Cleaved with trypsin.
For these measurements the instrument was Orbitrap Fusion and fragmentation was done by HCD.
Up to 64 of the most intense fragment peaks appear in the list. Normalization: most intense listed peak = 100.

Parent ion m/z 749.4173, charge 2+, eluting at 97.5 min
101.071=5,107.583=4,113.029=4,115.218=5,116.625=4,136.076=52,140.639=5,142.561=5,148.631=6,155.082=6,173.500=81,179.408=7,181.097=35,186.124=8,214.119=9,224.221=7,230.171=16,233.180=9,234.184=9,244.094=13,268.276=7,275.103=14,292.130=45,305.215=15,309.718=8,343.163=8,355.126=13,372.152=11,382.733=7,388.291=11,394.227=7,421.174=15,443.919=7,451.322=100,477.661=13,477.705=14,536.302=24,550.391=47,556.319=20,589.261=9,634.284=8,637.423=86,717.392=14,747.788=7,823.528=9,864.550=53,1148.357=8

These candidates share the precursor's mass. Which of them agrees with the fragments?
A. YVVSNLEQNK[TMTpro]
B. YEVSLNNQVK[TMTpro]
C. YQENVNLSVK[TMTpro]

Which one? C, YQENVNLSVK[TMTpro].

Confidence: very strong
Marked peaks: 101.071 immonium Q, 136.076 immonium Y, 186.124 int NV-CO, 214.119 int NV, 244.094 int EN, 275.103 b2-NH3+, 292.130 b2+, 305.215 intact tag, 343.163 int ENV, 372.152 int QEN, 421.174 b3+, 451.322 y1+, 550.391 y2+, 634.284 b5+, 637.423 y3+, 864.550 y5+